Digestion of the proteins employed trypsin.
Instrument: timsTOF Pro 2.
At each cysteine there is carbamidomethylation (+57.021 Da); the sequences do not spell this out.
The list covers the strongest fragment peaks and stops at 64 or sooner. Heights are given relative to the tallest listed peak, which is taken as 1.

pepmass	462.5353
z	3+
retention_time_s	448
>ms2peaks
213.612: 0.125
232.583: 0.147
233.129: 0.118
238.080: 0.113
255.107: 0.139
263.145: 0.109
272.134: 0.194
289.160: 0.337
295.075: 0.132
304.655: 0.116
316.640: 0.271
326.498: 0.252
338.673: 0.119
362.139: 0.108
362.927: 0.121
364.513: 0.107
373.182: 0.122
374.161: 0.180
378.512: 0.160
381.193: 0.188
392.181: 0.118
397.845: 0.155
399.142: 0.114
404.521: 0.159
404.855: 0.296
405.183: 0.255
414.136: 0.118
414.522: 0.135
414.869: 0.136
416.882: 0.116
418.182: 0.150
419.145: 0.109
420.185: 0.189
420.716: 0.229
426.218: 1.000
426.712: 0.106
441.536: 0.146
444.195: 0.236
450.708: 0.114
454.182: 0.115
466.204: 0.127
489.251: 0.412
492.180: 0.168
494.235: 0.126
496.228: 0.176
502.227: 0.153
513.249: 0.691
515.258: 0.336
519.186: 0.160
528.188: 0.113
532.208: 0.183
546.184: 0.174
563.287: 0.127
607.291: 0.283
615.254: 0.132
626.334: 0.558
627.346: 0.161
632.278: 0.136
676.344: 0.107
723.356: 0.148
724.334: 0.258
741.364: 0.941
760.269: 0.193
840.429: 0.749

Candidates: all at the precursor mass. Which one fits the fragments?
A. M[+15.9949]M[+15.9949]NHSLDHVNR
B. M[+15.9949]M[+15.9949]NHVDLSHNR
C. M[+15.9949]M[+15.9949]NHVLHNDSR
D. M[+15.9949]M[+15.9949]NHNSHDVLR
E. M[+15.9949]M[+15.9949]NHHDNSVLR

B - M[+15.9949]M[+15.9949]NHVDLSHNR. How many b and y ions does each candidate match? 7 for A, 12 for B, 6 for C, 5 for D and 5 for E.

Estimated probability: 0.99
Peaks accounted for: 289.160 = y2 +NR | 426.218 = y3 +H | 213.612 = y3++ | 513.249 = y4 +S | 626.334 = y5 +L | 741.364 = y6 +D | 840.429 = y7 +V | 420.716 = y7++ | 489.251 = y8++ +H | 326.498 = y8+++ | 364.513 = y9+++ +N | 295.075 = b2 +M[+15.9949]M[+15.9949] | 546.184 = b4 +NH | 760.269 = b6 +VD | 272.134 = y2-NH3 | 496.228 = y4-NH3 | 723.356 = y6-H2O | 724.334 = y6-NH3 | 399.142 = M[+15.9949]NH internal | 466.204 = NHVD internal